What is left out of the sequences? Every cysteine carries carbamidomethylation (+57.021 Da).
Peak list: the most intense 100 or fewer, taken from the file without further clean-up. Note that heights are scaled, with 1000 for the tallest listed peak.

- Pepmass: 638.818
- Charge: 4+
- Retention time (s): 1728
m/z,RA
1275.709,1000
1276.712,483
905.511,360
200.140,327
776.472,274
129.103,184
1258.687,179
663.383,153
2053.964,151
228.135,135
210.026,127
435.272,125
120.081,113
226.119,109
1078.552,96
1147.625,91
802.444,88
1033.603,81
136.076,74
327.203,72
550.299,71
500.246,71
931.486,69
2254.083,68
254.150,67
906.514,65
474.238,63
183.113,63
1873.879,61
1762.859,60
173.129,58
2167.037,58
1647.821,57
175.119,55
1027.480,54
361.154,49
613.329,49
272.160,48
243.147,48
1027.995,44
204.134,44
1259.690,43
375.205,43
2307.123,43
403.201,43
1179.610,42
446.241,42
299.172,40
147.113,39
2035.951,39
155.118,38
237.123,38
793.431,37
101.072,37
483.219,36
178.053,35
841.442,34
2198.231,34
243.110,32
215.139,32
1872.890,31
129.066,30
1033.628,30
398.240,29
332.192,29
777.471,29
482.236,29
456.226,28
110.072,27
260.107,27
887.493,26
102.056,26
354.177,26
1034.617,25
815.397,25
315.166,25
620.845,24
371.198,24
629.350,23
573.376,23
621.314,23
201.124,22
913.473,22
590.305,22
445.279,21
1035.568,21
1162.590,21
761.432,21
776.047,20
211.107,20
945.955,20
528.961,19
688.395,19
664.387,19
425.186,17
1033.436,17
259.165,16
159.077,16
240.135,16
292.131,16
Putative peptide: NLASLYQDHSMLTFENDKIQGK [99%]
Modified residues: none
Theoretical neutral mass: 2551.2377 Da
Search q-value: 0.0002
Protein: Nuclear transport factor 2 (ACA1_066010, L8GXR0)
What each peak is:
101.07	imm Q
102.06	imm E
110.07	imm H
120.08	imm F
129.10	y1-H2O
136.08	imm Y
147.11	y1
200.14	a2
204.13	y2
211.11	b2-NH3
228.14	b2
254.15	LAS-H2O internal
272.16	LAS internal
299.17	b3
315.17	y3-NH3
332.19	y3
445.28	y4
573.38	y5
590.31	y10²⁺
688.40	y6
802.44	y7
815.40	y14-H2O²⁺
913.47	y8-H2O
931.49	y8
945.96	y16²⁺
1027.48	y17²⁺
1078.55	y9
1179.61	y10
1647.82	y14
1762.86	y15
1872.89	y16-H2O
1873.88	y16-NH3
2035.95	y17-H2O
2053.96	y17
2167.04	y18
2254.08	y19
2307.12	y20-H2O

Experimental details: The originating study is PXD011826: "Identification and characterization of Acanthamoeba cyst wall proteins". This sample is of Acanthamoeba castellanii str. Neff origin. Conditions of this sample: strain: Neff; material: purified mature cyst walls. Protein digestion was performed with trypsin.